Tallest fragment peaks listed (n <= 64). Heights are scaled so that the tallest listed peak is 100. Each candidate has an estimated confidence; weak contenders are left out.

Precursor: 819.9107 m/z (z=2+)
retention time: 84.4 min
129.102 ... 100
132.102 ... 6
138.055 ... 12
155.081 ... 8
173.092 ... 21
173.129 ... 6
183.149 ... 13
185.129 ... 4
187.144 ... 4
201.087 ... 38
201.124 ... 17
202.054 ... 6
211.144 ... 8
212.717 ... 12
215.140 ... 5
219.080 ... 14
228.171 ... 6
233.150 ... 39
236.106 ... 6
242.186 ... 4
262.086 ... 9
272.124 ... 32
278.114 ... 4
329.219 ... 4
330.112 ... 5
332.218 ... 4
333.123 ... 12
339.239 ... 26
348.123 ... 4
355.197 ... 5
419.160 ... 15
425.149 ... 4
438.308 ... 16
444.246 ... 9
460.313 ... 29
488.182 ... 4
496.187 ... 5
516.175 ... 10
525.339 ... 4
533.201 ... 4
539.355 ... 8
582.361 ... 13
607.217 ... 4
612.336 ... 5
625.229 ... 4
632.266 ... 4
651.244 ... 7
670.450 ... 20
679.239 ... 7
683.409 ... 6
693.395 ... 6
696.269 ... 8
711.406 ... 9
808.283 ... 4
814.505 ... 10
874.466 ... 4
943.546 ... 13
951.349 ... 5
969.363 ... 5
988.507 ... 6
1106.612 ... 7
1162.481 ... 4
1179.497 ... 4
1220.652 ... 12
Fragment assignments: y1 (132.102) | a2 (173.092) | internal VT-CO (173.129) | internal PI-CO (183.149) | b2 (201.087) | internal VT (201.124) | internal PI (211.144) | y2-H2O (215.140) | internal AM[+15.9949] (219.080) | internal KV (228.171) | y2 (233.150) | internal IK (242.186) | internal M[+15.9949]N (262.086) | b3 (272.124) | internal NY (278.114) | internal KVT (329.219) | internal EAM[+15.9949]-H2O (330.112) | y3 (332.218) | internal AM[+15.9949]N (333.123) | internal PIK (339.239) | internal EAM[+15.9949] (348.123) | internal GSPI (355.197) | b4 (419.160) | internal M[+15.9949]NY (425.149) | internal PIKV (438.308) | y4 (460.313) | internal AM[+15.9949]NY (496.187) | b5-NH3 (516.175) | b5 (533.201) | internal PIKVT (539.355) | b6-CH4SO (632.266) | y6 (670.450) | b6-NH3 (679.239) | b6 (696.269) | b7-NH3 (808.283) | y8 (814.505) | y9 (943.546) | b9-H2O (951.349) | b9 (969.363) | y10 (1106.612) | b11-NH3 (1162.481) | b11 (1179.497) | y11 (1220.652)
Top hit: AEAM[+15.9949]NYEGSPIKVTL 99%
PTMs: oxidation on M4; Elemental formula: C71H115N17O25S; Mass error: +6.0 ppm; Matched intensity: 67%; Cleavages seen: 11 of 14; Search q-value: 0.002; Organism: Homo sapiens

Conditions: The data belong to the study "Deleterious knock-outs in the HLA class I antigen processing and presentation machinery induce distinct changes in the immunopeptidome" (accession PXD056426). In terms of species, the sample is from Homo sapiens. Recorded for this sample: strain: HAP1; material: cultured cells; extract: HLA class I immunopeptides (W6/32 immunoprecipitation). Prep note: protease digestion skipped. MS2 spectra: HCD, acquired on Q Exactive HF.